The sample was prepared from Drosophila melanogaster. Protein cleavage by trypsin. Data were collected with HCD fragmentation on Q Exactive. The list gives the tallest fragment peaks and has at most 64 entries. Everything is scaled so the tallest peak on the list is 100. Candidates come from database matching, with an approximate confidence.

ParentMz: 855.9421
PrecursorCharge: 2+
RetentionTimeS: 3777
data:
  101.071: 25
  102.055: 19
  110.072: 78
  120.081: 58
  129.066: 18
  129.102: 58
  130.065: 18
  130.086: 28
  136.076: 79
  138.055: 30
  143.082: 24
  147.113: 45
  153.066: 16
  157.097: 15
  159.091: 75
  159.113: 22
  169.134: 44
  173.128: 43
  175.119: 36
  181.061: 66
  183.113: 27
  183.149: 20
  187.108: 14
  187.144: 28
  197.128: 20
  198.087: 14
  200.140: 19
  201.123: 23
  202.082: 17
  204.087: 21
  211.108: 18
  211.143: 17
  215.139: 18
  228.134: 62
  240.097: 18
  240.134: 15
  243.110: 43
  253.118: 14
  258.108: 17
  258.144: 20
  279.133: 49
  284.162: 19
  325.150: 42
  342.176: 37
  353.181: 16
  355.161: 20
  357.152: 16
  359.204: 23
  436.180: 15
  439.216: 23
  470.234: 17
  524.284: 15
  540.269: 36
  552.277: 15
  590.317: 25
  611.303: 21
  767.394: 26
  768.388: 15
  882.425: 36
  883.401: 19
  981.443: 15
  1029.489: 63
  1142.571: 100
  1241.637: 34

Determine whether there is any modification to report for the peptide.
Yes (formylation on K9).

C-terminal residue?
K (lysine).

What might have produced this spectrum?
LNNQVLFDK[+27.9949]ATYEK
P(correct): 90%

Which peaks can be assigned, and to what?
101.071 immonium Q | 102.055 immonium E | 120.081 immonium F | 129.102 y1-H2O | 130.086 y1-NH3 | 136.076 immonium Y | 147.113 y1 | 200.140 a2 | 211.108 b2-NH3 | 228.134 b2 | 243.110 int(NQ) | 258.144 y2-H2O | 325.150 b3-NH3 | 342.176 b3 | 357.152 int(NNQ) | 439.216 y3 | 470.234 b4 | 540.269 y4 | 552.277 b5-NH3 | 611.303 y5 | 767.394 y6 | 882.425 y7 | 1029.489 y8 | 1142.571 y9 | 1241.637 y10